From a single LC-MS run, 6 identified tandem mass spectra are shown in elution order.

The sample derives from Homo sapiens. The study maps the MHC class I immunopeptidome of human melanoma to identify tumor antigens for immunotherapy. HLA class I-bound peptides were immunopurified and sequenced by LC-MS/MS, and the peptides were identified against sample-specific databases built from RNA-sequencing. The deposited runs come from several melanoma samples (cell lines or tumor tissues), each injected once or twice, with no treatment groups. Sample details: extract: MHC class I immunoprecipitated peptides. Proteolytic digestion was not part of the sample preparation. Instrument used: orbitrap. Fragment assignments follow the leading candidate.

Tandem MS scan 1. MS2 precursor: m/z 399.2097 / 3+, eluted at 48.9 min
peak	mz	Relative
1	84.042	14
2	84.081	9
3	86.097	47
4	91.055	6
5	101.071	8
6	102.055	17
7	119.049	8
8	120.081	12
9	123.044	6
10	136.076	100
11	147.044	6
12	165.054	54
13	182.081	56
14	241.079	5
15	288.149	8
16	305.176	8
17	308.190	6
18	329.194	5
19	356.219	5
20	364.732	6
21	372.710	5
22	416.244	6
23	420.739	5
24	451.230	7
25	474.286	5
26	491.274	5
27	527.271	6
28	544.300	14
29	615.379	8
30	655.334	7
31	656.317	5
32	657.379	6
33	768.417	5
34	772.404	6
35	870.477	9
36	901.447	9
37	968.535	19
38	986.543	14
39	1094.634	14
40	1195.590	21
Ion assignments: 182.081 y1, 288.149 b2, 416.244 b3, 544.300 b4, 772.404 b6, 901.447 b7, 451.230 b7(2+), 527.271 b4-NH3, 84.081 imm(K-NH3), 86.097 imm(L/I), 101.071 imm(Q), 102.055 imm(E), 136.076 imm(Y)
Leading candidate: RMKQVEELY
Reliability: very strong, 99%
Residues the ladder does not order: R1-M2, V5-E6

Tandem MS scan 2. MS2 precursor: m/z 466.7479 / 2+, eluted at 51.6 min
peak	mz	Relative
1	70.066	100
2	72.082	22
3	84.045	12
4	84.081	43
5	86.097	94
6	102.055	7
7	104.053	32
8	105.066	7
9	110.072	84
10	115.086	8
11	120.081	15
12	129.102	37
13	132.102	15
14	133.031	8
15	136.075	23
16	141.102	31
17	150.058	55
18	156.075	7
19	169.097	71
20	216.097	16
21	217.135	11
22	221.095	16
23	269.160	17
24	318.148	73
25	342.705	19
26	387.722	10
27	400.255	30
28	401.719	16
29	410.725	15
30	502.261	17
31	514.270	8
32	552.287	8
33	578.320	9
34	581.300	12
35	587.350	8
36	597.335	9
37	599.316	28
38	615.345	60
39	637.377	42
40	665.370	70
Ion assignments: 150.058 y1, 221.095 y2, 318.148 y3, 216.097 b2, 502.261 b5, 615.345 b6, 597.335 b6-H2O, 587.350 a6, 141.102 internal PA-CO, 169.097 internal PA, 400.255 internal KSAI, 70.066 imm(P), 84.045 imm(Q-NH3), 84.081 imm(K-NH3), 86.097 imm(L/I), 104.053 imm(M)
Leading candidate: SQKSAIPAM
Reliability: very strong, 98%
Residues the ladder does not order: S1-Q2, K3-A5

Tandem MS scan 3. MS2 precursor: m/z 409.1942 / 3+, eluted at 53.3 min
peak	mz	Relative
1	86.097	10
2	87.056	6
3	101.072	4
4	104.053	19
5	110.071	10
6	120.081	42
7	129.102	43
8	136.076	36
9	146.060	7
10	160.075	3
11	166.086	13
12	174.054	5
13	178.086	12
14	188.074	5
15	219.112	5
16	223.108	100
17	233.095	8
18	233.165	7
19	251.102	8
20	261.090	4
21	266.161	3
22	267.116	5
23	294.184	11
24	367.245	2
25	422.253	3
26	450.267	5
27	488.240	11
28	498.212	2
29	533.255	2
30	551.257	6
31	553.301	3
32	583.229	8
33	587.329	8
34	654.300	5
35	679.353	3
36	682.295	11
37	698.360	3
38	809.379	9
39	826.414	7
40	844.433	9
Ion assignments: 166.086 y1, 294.184 y2, 450.267 y4, 587.329 y5, 844.433 y7, 488.240 y8(2+), 251.102 b2, 698.360 y6-NH3, 826.414 y7-H2O, 233.095 b2-H2O, 223.108 a2, 261.090 internal ME, 422.253 internal HGVK, 101.072 imm(Q), 104.053 imm(M), 110.071 imm(H), 120.081 imm(F), 136.076 imm(Y)
Leading candidate: SYMEQHGVKF
Reliability: very strong, 99%
Residues the ladder does not order: S1-Y2, E4-Q5, G7-V8

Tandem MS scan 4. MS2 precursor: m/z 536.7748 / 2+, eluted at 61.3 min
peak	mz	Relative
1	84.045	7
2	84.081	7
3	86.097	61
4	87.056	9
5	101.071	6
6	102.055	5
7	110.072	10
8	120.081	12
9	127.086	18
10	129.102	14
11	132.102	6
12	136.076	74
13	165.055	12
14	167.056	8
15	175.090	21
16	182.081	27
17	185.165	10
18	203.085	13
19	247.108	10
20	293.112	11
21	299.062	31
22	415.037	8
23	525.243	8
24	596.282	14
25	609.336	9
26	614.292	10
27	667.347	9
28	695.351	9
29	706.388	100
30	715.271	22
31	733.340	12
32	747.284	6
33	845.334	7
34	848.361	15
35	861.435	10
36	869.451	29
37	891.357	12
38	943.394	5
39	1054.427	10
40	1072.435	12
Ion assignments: 132.102 y1, 667.347 y6, 293.112 b2, 614.292 b5, 525.243 b4-H2O, 596.282 b5-H2O, 695.351 b6-H2O, 102.055 a1, 84.045 imm(E-H2O), 86.097 imm(L/I), 87.056 imm(N), 110.072 imm(H), 136.076 imm(Y)
Leading candidate: EYIHAVNNL
Reliability: very strong, 99%
Residues the ladder does not order: E1-Y2, H4-A5, V6-N8

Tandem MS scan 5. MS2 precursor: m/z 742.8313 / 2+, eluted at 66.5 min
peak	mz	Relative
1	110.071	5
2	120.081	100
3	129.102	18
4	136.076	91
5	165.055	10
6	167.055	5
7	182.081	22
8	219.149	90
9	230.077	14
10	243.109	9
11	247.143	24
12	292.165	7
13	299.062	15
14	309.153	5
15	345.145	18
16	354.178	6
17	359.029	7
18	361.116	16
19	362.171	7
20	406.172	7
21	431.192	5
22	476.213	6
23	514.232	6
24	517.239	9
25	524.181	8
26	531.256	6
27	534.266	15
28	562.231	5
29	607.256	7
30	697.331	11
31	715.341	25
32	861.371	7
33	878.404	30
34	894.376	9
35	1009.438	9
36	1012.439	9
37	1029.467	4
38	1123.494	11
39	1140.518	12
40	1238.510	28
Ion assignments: 182.081 y1, 345.145 y2, 715.341 y6, 878.404 y7, 1009.438 y8, 1123.494 y9, 1238.510 y10, 247.143 b2, 362.171 b3, 476.213 b4, 607.256 b5, 1140.518 b10, 861.371 y7-NH3, 431.192 y7-NH3(2+), 219.149 a2, 230.077 internal DN, 243.109 internal GGQ, 292.165 internal YK, 361.116 internal DNM, 406.172 internal GGQY, 524.181 internal DNMY, 120.081 imm(F), 136.076 imm(Y)
Leading candidate: FVDNMYKGGQYY
Reliability: very strong, 99%
Residues the ladder does not order: F1-V2, K7-Q10

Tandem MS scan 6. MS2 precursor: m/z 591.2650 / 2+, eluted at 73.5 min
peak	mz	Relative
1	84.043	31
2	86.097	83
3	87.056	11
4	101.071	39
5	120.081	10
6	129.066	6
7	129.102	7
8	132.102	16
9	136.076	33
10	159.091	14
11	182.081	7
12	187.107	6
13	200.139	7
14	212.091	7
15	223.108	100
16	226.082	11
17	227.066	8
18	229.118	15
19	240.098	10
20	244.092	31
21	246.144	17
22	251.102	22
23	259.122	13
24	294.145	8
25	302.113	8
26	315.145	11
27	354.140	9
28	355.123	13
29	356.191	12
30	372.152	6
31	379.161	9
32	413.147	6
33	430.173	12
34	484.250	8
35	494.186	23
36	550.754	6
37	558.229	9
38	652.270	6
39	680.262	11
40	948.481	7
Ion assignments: 132.102 y1, 246.144 y2, 251.102 b2, 379.161 b3, 494.186 b4, 680.262 b5, 229.118 y2-NH3, 356.191 y3-H2O, 484.250 y4-H2O, 223.108 a2, 652.270 a5, 244.092 internal QD, 302.113 internal DW, 315.145 internal WQ, 430.173 internal QDW, 558.229 internal QDWQ, 84.043 imm(Q-NH3), 86.097 imm(L/I), 87.056 imm(N), 101.071 imm(Q), 136.076 imm(Y), 159.091 imm(W)
Leading candidate: SYQDWQQNL
Reliability: very strong, 99%
Residues the ladder does not order: S1-Y2